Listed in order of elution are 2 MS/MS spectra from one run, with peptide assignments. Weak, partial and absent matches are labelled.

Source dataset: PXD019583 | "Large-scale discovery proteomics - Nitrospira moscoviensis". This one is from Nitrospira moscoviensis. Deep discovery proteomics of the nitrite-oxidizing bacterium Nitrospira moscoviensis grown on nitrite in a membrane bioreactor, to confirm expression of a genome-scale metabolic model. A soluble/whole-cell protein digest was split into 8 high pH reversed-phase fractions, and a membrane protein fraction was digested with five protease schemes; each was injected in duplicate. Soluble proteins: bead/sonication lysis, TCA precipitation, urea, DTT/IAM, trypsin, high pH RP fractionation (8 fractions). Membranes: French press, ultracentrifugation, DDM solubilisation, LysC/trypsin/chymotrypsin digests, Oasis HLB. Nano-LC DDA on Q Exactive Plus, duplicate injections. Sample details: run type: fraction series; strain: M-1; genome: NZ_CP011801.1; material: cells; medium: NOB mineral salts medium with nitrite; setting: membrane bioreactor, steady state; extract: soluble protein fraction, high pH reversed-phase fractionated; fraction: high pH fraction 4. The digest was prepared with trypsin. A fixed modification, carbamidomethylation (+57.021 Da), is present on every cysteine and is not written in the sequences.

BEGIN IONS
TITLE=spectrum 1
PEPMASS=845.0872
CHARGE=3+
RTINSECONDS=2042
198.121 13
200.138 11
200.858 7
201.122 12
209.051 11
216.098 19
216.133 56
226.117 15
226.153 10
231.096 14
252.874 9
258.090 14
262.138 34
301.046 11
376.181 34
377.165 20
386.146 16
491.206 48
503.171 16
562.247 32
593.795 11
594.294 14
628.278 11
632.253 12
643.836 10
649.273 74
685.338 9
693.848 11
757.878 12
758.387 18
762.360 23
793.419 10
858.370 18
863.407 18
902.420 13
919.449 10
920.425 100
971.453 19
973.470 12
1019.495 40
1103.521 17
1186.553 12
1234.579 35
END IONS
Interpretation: LSKPCQNKTEISQVGTISAN[Deamidated]NDK
Confidence: toss-up
Not ruled out: LSKPCQNKTEISQVGTISANN[Deamidated]DK [toss-up]
The site of the modification is ambiguous.
Peak assignments (best match):
- int. SK-H2O, 198.121
- b2, 201.122
- int. SQ, 216.098
- int. SK, 216.133
- int. KP, 226.153
- int. TE, 231.096
- int. PC, 258.090
- y2, 262.138
- y3, 376.181
- int. PCQ, 386.146
- y4, 491.206
- y5, 562.247
- b10(2+), 593.795
- b10(2+)+i, 594.294
- int. PCQNK, 628.278
- y6-NH3, 632.253
- y6, 649.273
- b12-NH3(2+), 685.338
- b12(2+), 693.848
- b13(2+), 757.878
- y7, 762.360
- y8, 863.407
- y9-H2O, 902.420
- y9, 920.425
- y10, 1019.495
- y12, 1234.579

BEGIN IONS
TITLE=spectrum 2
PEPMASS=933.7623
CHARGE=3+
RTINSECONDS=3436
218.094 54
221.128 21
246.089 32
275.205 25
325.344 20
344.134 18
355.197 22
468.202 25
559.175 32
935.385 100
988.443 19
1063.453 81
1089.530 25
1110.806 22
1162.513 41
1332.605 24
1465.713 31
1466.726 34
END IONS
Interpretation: NMGSFKKDDADVGTGIVGAPECGDVMK selected as M+1
Confidence: toss-up
Peak assignments:
- a2, 218.094
- b2, 246.089
- y8(2+), 468.202
- int. PECGD, 559.175
- y8, 935.385
- y10, 1063.453
- y11, 1162.513
- y13, 1332.605